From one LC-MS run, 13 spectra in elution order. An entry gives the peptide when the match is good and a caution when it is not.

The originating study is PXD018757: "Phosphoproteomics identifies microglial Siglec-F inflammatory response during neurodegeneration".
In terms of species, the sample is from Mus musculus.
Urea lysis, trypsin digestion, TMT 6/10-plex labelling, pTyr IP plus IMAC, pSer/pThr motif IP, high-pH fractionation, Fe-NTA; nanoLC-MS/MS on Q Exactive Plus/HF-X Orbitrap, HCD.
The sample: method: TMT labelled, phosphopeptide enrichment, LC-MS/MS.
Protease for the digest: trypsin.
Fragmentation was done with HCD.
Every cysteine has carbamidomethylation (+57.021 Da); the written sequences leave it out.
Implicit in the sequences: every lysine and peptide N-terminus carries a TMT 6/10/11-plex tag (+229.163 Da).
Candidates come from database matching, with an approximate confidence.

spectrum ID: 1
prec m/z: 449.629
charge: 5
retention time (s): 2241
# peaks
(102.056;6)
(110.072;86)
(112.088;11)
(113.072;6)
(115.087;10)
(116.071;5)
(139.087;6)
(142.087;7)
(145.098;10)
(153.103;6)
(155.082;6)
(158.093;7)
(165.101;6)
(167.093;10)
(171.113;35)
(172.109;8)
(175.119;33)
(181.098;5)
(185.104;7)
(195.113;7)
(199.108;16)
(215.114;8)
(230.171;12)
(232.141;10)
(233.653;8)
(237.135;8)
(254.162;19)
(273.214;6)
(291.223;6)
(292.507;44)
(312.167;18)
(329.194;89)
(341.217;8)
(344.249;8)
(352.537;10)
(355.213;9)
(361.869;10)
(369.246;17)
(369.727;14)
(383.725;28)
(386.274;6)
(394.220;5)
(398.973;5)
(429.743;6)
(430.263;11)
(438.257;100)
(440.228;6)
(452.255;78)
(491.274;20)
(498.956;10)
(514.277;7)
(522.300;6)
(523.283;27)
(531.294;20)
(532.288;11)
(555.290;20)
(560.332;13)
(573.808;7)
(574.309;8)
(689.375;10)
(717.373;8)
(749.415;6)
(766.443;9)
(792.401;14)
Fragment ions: 102.056 is Imm-E; 110.072 is Imm-H; 112.088 is Imm-R-NH3; 155.082 is PG internal; 158.093 is y(1)-NH3; 165.101 is y(3) 2+; 171.113 is PT-CO internal; 175.119 is y(1); 181.098 is PT-H2O internal; 195.113 is PP internal; 199.108 is PT internal; 215.114 is y(2)-NH3; 230.171 is whole tag; 232.141 is y(2); 233.653 is b(2)-NH3 2+; 254.162 is PR internal; 312.167 is y(3)-NH3; 329.194 is y(3); 355.213 is b(4) 2+; 383.725 is b(5) 2+; 386.274 is b(1); 440.228 is y(4)-H2O; 452.255 is b(6) 2+; 523.283 is y(10)-H3PO4 2+; 555.290 is y(5); 573.808 is y(11)-H3PO4 2+; 574.309 is y(11)-H3PO4 2+ isotope; 749.415 is b(5)-NH3; 766.443 is b(5); 792.401 is y(8)-H3PO4
Suggested sequence: RPPEGHPTPRPAS(+79.97)PEPGR (fairly high); else RPPEGHPT(+79.97)PRPASPEPGR (very low)
The peaks do not settle the modification site.
Bond coverage: 8 of 17
Protein's organism: Mus musculus
Precursor neutral mass: 2243.109 Da

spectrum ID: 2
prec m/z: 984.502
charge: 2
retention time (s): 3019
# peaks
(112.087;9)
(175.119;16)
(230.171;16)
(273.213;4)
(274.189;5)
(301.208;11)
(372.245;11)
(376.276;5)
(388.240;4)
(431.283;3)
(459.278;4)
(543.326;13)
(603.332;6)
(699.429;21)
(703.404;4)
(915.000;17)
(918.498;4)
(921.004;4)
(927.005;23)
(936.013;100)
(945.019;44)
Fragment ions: 112.087 is Imm-R-NH3; 175.119 is y(1); 230.171 is whole tag; 273.213 is a(1); 274.189 is y(2); 301.208 is b(1); 372.245 is b(2); 431.283 is a(3); 459.278 is b(3); 543.326 is y(5)
Suggested sequence: AASPYSQRPAS(+79.97)PTAVR (medium); else AASPYS(+79.97)QRPASPTAVR (very low)
The peaks do not settle the modification site.
Protein's organism: Mus musculus
Precursor neutral mass: 1966.989 Da

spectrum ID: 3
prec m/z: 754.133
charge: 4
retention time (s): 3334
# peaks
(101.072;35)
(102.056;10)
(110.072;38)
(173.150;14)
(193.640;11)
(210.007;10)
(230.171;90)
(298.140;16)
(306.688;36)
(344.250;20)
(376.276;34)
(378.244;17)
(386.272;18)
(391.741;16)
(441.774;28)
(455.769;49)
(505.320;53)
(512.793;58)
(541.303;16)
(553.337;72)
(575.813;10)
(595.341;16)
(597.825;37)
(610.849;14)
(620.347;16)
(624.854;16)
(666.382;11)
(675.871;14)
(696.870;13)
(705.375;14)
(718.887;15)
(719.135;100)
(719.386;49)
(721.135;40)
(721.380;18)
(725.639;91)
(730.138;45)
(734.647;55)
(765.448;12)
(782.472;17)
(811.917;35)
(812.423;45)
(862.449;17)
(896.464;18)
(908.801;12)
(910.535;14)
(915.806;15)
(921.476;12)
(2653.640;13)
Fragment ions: 101.072 is Imm-Q; 102.056 is Imm-E; 193.640 is b(1) 2+; 230.171 is whole tag; 298.140 is PEA internal; 306.688 is b(3) 2+; 376.276 is y(1); 386.272 is b(1); 391.741 is b(5) 2+; 455.769 is b(6) 2+; 505.320 is y(2); 512.793 is b(7) 2+; 553.337 is y(5) 2+; 595.341 is b(3)-NH3; 597.825 is b(9)-H3PO4 2+; 610.849 is y(6) 2+; 620.347 is y(3); 666.382 is b(4)-NH3; 718.887 is y(8) 2+; 765.448 is b(5)-NH3; 782.472 is b(5); 811.917 is y(10) 2+; 812.423 is y(10) 2+ isotope; 910.535 is b(6)
Suggested sequence: RPEAVQNTS(+79.97)VDASEDQKDEK (medium); else RPEAVQNT(+79.97)SVDASEDQKDEK (very low)
The peaks do not settle the modification site.
Precursor neutral mass: 3012.503 Da

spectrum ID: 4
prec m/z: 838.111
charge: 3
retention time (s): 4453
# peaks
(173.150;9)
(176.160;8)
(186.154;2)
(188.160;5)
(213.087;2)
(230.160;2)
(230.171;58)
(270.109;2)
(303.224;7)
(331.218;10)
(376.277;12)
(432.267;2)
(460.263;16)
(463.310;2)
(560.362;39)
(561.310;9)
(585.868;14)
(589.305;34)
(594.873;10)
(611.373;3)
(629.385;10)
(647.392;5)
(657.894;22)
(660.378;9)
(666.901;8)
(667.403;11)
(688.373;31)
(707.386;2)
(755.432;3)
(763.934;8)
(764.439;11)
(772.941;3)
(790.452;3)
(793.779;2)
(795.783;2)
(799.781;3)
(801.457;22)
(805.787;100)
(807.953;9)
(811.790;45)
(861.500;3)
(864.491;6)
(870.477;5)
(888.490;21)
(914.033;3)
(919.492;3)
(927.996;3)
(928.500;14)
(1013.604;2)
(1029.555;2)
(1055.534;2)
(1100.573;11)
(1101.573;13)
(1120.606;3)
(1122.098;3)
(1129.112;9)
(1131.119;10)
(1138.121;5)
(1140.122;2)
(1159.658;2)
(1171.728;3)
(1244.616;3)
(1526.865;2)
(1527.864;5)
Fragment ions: 213.087 is PD internal; 230.171 is whole tag; 270.109 is PDG internal; 303.224 is a(1); 331.218 is b(1); 376.277 is y(1); 432.267 is a(2); 460.263 is b(2); 463.310 is y(2); 560.362 is y(3); 561.310 is a(3); 585.868 is y(7)-H2O 2+; 589.305 is b(3); 594.873 is y(7) 2+; 629.385 is y(4)-H2O; 647.392 is y(4); 657.894 is y(9)-H3PO4 2+; 660.378 is a(4); 688.373 is b(4); 763.934 is y(11)-H3PO4 2+; 764.439 is y(11)-H3PO4 2+ isotope; 801.457 is b(5); 870.477 is b(6)-H2O; 888.490 is b(6); 927.996 is b(14)-H3PO4 2+; 1100.573 is b(8); 1101.573 is b(8) isotope; 1526.865 is y(11)-H3PO4
Suggested sequence: TEEVLSPDGS(+79.97)PSKSPSK (low); else TEEVLSPDGSPS(+79.97)KSPSK (very low); else TEEVLSPDGSPSKS(+79.97)PSK (very low)
The peaks do not settle the modification site.
Protein's organism: Mus musculus
Precursor neutral mass: 2511.311 Da

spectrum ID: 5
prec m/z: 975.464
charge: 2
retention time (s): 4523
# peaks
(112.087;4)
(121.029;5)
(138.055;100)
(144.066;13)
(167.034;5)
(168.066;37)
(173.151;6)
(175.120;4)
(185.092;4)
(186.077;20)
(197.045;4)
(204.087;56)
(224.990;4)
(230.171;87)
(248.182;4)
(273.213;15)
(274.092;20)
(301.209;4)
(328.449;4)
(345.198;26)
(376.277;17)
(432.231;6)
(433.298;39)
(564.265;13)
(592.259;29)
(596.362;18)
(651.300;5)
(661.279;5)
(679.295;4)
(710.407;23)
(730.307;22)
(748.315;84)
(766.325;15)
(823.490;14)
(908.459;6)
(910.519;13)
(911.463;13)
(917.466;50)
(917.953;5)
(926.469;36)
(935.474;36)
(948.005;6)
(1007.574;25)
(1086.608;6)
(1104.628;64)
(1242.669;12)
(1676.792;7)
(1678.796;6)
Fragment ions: 185.092 is PS internal; 230.171 is whole tag; 345.198 is b(1); 376.277 is y(1); 432.231 is b(2); 433.298 is y(2); 564.265 is a(3); 592.259 is b(3); 596.362 is y(3); 651.300 is a(4); 661.279 is b(4)-H2O; 679.295 is b(4); 710.407 is y(4); 748.315 is b(5)-H3PO4; 823.490 is y(5); 910.519 is y(6); 926.469 is precursor-H3PO4 2+; 1007.574 is y(7); 1086.608 is y(8)-H2O; 1104.628 is y(8)
Suggested sequence: DSCSS(+79.97)PPSLNYGK (high)
Bond coverage: 12 of 12
Protein's organism: Mus musculus
Precursor neutral mass: 1948.913 Da

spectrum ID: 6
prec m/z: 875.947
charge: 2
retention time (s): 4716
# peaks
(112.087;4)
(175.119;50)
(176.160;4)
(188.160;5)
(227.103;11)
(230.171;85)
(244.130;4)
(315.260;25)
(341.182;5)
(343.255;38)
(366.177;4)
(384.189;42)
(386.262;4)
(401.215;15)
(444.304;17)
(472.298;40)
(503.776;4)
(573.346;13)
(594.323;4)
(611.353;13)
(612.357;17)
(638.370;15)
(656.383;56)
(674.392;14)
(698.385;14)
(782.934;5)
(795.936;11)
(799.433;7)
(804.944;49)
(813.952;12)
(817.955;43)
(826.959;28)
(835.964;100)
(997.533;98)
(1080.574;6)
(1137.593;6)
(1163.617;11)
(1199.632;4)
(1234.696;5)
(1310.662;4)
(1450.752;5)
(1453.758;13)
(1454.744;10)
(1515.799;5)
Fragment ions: 112.087 is Imm-R-NH3; 175.119 is y(1); 227.103 is PE internal; 230.171 is whole tag; 315.260 is a(1); 341.182 is y(6)-NH3 2+; 343.255 is b(1); 384.189 is y(3)-NH3; 401.215 is y(3); 444.304 is a(2); 472.298 is b(2); 573.346 is b(3); 594.323 is y(5)-NH3; 611.353 is y(5); 656.383 is b(4)-H3PO4; 698.385 is y(6); 799.433 is y(7); 826.959 is precursor-H3PO4 2+; 997.533 is y(9); 1080.574 is y(10)-H3PO4; 1310.662 is y(12)-H3PO4
Suggested sequence: LETT(+79.97)PTTSPLPER (fairly high); else LETTPT(+79.97)TSPLPER (very low)
The peaks do not settle the modification site.
Bond coverage: 9 of 12
Protein's organism: Mus musculus
Precursor neutral mass: 1749.879 Da

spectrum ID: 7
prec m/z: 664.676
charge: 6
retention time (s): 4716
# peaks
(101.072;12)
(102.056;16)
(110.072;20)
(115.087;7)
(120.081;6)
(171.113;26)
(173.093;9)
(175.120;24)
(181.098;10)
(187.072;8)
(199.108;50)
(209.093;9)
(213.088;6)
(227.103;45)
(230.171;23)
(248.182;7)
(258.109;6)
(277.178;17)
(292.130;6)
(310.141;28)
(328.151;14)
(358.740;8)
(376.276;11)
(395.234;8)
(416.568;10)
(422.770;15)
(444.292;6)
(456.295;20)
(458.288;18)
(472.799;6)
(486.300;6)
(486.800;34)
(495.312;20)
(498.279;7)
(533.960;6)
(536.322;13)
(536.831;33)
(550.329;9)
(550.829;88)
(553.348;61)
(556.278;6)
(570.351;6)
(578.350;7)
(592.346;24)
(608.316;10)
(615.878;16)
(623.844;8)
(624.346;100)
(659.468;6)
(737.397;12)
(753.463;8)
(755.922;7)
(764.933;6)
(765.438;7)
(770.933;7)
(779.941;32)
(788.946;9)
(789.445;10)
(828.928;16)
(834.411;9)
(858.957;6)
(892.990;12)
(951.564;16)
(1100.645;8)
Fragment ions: 101.072 is Imm-Q; 102.056 is Imm-E; 171.113 is PT-CO internal; 173.093 is TA internal; 175.120 is y(1); 181.098 is PT-H2O internal; 187.072 is GE internal; 199.108 is PT internal; 209.093 is PE-H2O internal; 227.103 is PE internal; 230.171 is whole tag; 258.109 is EQ internal; 277.178 is y(5) 2+; 310.141 is PET-H2O internal; 328.151 is PET internal; 358.740 is b(2) 2+; 422.770 is b(3) 2+; 456.295 is y(4); 458.288 is b(4) 2+; 486.800 is b(5) 2+; 536.322 is y(5)-NH3; 550.829 is b(6) 2+; 553.348 is y(5); 624.346 is b(7) 2+; 737.397 is b(9) 2+; 753.463 is y(7); 779.941 is y(15)-H3PO4 2+; 828.928 is y(15) 2+; 858.957 is b(12) 2+; 892.990 is y(17)-H3PO4 2+; 951.564 is y(9); 1100.645 is b(6)
Suggested sequence: KEQAGQM(+15.99)PETAAGEPTPEPPRTSS(+79.97)PTSLPPLAR (medium); else KEQAGQM(+15.99)PETAAGEPTPEPPRTS(+79.97)SPTSLPPLAR (very low); else KEQAGQM(+15.99)PETAAGEPTPEPPRT(+79.97)SSPTSLPPLAR (very low)
The peaks do not settle the modification site.
Protein's organism: Mus musculus
Precursor neutral mass: 3982.012 Da

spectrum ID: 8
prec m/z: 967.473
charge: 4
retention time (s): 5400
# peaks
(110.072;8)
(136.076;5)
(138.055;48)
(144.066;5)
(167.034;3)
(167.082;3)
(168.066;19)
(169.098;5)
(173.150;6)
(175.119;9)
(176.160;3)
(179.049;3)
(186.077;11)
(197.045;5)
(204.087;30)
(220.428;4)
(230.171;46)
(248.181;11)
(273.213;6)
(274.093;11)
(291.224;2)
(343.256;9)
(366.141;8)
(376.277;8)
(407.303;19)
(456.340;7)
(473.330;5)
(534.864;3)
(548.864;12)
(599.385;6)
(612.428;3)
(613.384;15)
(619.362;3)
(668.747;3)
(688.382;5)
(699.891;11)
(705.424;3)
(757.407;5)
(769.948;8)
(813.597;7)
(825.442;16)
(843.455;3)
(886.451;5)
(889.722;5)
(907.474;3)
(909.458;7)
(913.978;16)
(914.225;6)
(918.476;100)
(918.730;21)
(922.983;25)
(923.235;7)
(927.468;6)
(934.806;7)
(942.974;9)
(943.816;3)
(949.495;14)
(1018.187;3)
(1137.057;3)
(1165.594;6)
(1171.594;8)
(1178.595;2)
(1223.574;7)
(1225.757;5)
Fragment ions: 110.072 is Imm-H; 136.076 is Imm-Y; 230.171 is whole tag; 343.256 is b(1); 407.303 is b(3) 2+; 456.340 is b(2); 548.864 is b(6) 2+; 613.384 is b(7) 2+; 619.362 is y(3); 688.382 is y(4)-H3PO4; 699.891 is y(8)-H3PO4 2+; 705.424 is b(9) 2+; 757.407 is y(9)-H3PO4 2+; 769.948 is b(10) 2+; 813.597 is b(3); 825.442 is y(5)-H3PO4; 886.451 is y(11)-H3PO4 2+; 942.974 is precursor-H3PO4 4+; 943.816 is b(18) 3+; 1225.757 is b(7)
Suggested sequence: LLKPGEEPSEY(+79.97)TDEEDTKDHS(+79.97)KQD (low); else LLKPGEEPSEYT(+79.97)DEEDTKDHS(+79.97)KQD (very low); else LLKPGEEPSEY(+79.97)TDEEDT(+79.97)KDHSKQD (very low); else LLKPGEEPSEYT(+79.97)DEEDT(+79.97)KDHSKQD (very low)
The peaks do not settle the modification site.
Protein's organism: Mus musculus
Precursor neutral mass: 3865.863 Da

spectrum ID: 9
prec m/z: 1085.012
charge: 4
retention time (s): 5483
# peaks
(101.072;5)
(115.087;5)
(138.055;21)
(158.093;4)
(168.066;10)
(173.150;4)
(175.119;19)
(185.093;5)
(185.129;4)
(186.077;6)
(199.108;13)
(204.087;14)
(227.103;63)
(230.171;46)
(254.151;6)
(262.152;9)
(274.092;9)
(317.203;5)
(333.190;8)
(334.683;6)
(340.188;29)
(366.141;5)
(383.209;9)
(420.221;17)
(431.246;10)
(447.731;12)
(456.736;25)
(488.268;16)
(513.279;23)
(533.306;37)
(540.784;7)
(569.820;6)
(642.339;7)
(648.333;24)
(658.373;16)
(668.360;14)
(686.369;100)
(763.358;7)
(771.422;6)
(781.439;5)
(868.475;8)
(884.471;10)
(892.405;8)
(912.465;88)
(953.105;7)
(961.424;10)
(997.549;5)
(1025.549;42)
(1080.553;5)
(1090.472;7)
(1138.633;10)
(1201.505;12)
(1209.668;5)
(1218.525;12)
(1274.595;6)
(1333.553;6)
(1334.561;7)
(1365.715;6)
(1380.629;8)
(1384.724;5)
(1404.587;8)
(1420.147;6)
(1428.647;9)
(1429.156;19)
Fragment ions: 101.072 is Imm-Q; 158.093 is y(1)-NH3; 175.119 is y(1); 185.093 is SP internal; 185.129 is LA internal; 199.108 is PT internal; 227.103 is PE internal; 230.171 is whole tag; 262.152 is y(2); 317.203 is b(1); 333.190 is y(3); 340.188 is PEL internal; 420.221 is y(4); 431.246 is b(2); 488.268 is b(3); 533.306 is y(5); 648.333 is y(6); 658.373 is a(5); 668.360 is b(5)-H2O; 686.369 is b(5); 763.358 is y(7); 771.422 is PDNKS internal; 781.439 is PPDNK internal; 868.475 is PPDNKS internal; 884.471 is a(7); 892.405 is y(8); 912.465 is b(7); 961.424 is y(9)-H3PO4; 997.549 is a(8); 1025.549 is b(8); 1090.472 is y(10)-H3PO4; 1138.633 is b(9); 1209.668 is b(10); 1218.525 is y(11)-H3PO4; 1333.553 is y(12)-H3PO4; 1334.561 is y(12)-H3PO4 isotope; 1365.715 is b(12)-H2O; 1404.587 is y(13)-H3PO4; 1428.647 is y(25)-H3PO4 2+; 1429.156 is y(25)-H3PO4 2+ isotope
Suggested sequence: SNGPTPELLASSPPDNKSPDEATAADQES(+79.97)EDDLSASR (high)
Bond coverage: 16 of 36
Protein's organism: Mus musculus
Precursor neutral mass: 4336.019 Da

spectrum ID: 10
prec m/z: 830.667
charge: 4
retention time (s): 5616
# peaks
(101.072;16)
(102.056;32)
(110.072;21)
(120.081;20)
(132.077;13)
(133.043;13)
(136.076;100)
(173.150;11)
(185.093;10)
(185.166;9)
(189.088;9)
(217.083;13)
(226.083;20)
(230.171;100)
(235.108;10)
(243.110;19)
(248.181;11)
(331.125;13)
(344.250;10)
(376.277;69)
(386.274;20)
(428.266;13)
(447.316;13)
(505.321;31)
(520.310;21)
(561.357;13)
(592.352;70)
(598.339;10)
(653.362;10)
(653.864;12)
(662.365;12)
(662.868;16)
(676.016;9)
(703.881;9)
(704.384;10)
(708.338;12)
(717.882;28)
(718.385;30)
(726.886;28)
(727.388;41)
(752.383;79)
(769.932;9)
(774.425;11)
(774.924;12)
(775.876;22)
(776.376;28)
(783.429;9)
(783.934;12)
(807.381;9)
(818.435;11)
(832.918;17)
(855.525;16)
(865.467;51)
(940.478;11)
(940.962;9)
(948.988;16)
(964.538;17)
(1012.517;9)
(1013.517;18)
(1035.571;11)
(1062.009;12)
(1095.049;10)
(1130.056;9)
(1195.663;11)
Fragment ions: 101.072 is Imm-Q; 102.056 is Imm-E; 133.043 is Imm-C(cam); 136.076 is Imm-Y; 185.093 is SP internal; 189.088 is SE-CO internal; 217.083 is SE internal; 230.171 is whole tag; 235.108 is YA internal; 243.110 is NQ internal; 331.125 is SEN internal; 376.277 is y(1); 386.274 is b(1); 428.266 is b(6) 2+; 505.321 is y(2); 520.310 is b(8) 2+; 592.352 is y(3); 598.339 is b(10)-H3PO4 2+; 662.365 is b(11)-H3PO4 2+; 662.868 is b(11)-H3PO4 2+ isotope; 726.886 is b(12)-H3PO4 2+; 727.388 is b(12)-H3PO4 2+ isotope; 752.383 is y(4); 775.876 is b(12) 2+; 776.376 is b(12) 2+ isotope; 783.429 is b(13)-H3PO4 2+; 783.934 is b(13)-H3PO4 2+ isotope; 855.525 is b(6); 865.467 is y(5); 940.962 is y(14)-H2O 2+; 964.538 is y(6); 1012.517 is b(17)-H3PO4 2+; 1035.571 is y(7); 1195.663 is b(10)-H3PO4
Suggested sequence: RPVSVSPSSS(+79.97)QEISENQYAVICSEK (low); else RPVSVSPSS(+79.97)SQEISENQYAVICSEK (very low); else RPVSVSPS(+79.97)SSQEISENQYAVICSEK (very low)
The peaks do not settle the modification site.
Protein's organism: Mus musculus
Precursor neutral mass: 3318.639 Da

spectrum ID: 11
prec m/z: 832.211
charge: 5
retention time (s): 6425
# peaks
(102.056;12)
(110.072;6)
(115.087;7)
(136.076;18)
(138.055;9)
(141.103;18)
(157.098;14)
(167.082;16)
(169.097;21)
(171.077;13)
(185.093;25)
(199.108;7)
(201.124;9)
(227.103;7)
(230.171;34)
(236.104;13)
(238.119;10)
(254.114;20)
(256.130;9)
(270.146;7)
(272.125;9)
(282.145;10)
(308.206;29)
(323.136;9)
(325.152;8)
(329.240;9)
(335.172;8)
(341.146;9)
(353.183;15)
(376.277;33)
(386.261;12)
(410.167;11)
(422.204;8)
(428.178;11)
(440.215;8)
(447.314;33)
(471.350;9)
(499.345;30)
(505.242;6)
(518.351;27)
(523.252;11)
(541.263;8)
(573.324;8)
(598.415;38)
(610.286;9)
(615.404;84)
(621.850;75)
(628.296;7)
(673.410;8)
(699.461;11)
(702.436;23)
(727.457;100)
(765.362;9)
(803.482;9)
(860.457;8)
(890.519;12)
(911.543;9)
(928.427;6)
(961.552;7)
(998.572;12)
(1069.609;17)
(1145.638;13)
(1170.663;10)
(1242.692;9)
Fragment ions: 102.056 is Imm-E; 141.103 is AP-CO internal; 157.098 is PS-CO internal; 167.082 is PS-H2O internal; 169.097 is AP internal; 185.093 is PS internal; 199.108 is TP internal; 201.124 is SI internal; 227.103 is EP internal; 230.171 is whole tag; 238.119 is APS-H2O internal; 254.114 is PSS-H2O internal; 256.130 is APS internal; 272.125 is PSS internal; 282.145 is PPS internal; 308.206 is y(4) 2+; 329.240 is b(1); 353.183 is PPSA internal; 376.277 is y(1); 386.261 is b(2); 440.215 is PPSAS internal; 447.314 is y(2); 471.350 is a(3); 499.345 is b(3); 518.351 is y(3); 541.263 is PPSAST internal; 573.324 is y(10) 2+; 598.415 is b(4); 615.404 is y(4); 621.850 is y(11) 2+; 699.461 is a(5); 702.436 is y(5); 727.457 is b(5); 803.482 is y(6); 890.519 is y(7); 911.543 is b(7); 961.552 is y(8); 998.572 is b(8); 1069.609 is b(9); 1145.638 is y(10); 1170.663 is b(10); 1242.692 is y(11)
Suggested sequence: VGIVEPSSATS(+79.97)GDSDDAAPSSSSILSSTPPSASTSPAAK (very low); else VGIVEPSSATSGDS(+79.97)DDAAPSSSSILSSTPPSASTSPAAK (very low); else VGIVEPSSATSGDSDDAAPS(+79.97)SSSILSSTPPSASTSPAAK (very low); else VGIVEPSSATSGDSDDAAPSSSSILS(+79.97)STPPSASTSPAAK (very low)
The peaks do not settle the modification site.
Precursor neutral mass: 4156.019 Da

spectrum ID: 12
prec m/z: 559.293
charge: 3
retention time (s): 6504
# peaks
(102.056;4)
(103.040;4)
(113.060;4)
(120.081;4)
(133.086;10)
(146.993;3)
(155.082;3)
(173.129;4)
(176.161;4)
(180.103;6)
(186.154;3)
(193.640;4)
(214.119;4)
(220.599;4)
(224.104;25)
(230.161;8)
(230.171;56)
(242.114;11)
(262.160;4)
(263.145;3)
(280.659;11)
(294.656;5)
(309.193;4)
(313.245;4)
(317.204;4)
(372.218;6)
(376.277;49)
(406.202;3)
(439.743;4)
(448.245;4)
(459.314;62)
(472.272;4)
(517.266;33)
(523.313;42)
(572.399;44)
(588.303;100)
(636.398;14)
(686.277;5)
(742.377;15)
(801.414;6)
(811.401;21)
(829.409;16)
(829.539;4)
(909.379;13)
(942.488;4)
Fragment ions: 155.082 is PG internal; 224.104 is PGS-H2O internal; 230.161 is y(2)-CH4SO 2+; 230.171 is whole tag; 242.114 is PGS internal; 262.160 is y(2) 2+; 317.204 is b(1); 376.277 is y(1); 448.245 is b(2); 459.314 is y(2)-CH4SO; 517.266 is b(3)-H3PO4; 523.313 is y(2); 572.399 is y(3)-CH4SO; 588.303 is b(4)-H3PO4; 636.398 is y(3); 686.277 is b(4); 742.377 is b(6)-H3PO4; 829.409 is b(7)-H3PO4; 829.539 is y(6)-CH4SO; 909.379 is b(7)-H2O; 942.488 is b(8)-H3PO4
Suggested sequence: SMS(+79.97)APGSLLM(+15.99)K (high)
Bond coverage: 6 of 10
Protein's organism: Mus musculus
Precursor neutral mass: 1674.857 Da

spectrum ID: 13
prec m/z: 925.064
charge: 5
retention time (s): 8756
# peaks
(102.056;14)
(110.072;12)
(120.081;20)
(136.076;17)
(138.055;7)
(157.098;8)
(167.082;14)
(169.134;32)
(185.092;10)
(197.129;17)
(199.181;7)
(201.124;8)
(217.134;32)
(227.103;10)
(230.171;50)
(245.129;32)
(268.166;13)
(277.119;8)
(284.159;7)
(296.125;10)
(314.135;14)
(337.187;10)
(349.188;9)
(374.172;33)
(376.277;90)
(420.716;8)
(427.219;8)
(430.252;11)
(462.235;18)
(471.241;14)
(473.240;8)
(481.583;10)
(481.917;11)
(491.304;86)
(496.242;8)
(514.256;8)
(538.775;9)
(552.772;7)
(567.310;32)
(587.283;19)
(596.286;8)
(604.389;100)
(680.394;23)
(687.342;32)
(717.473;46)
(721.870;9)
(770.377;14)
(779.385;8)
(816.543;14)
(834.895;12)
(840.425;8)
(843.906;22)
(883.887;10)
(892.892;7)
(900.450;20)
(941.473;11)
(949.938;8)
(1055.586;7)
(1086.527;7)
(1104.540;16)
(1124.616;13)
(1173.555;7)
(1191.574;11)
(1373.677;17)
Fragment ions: 102.056 is Imm-E; 110.072 is Imm-H; 120.081 is Imm-F; 136.076 is Imm-Y; 157.098 is PS-CO internal; 167.082 is PS-H2O internal; 169.134 is PV-CO internal; 185.092 is PS internal; 197.129 is PV internal; 201.124 is SL internal; 217.134 is PF-CO internal; 227.103 is PE internal; 230.171 is whole tag; 245.129 is PF internal; 268.166 is PVA internal; 277.119 is FE internal; 284.159 is b(3) 2+; 296.125 is PSE-H2O internal; 314.135 is PSE internal; 374.172 is PFE internal; 376.277 is y(1); 420.716 is b(5) 2+; 427.219 is PSEL internal; 430.252 is b(2); 462.235 is b(6)-H2O 2+; 471.241 is b(6) 2+; 473.240 is PFEV internal; 491.304 is y(2); 552.772 is b(7) 2+; 567.310 is b(3); 587.283 is b(8)-H2O 2+; 596.286 is b(8) 2+; 604.389 is y(3); 680.394 is b(4); 687.342 is b(10)-H3PO4 2+; 717.473 is y(4); 779.385 is b(12)-H3PO4 2+; 816.543 is y(5); 840.425 is b(5); 843.906 is b(13)-H3PO4 2+; 883.887 is b(13)-H2O 2+; 892.892 is b(13) 2+; 900.450 is b(14)-H3PO4 2+; 941.473 is b(6); 1086.527 is b(7)-H2O; 1104.540 is b(7); 1173.555 is b(8)-H2O; 1191.574 is b(8); 1373.677 is b(10)-H3PO4
Suggested sequence: AEHICTYSLS(+79.97)PSELPVASVEKDS(+79.97)PESPFEVIIDK (low); else AEHICTYSLS(+79.97)PSELPVASVEKDSPES(+79.97)PFEVIIDK (very low); else AEHICTYSLS(+79.97)PSELPVAS(+79.97)VEKDSPESPFEVIIDK (very low)
The peaks do not settle the modification site.
Protein's organism: Mus musculus
Precursor neutral mass: 4620.284 Da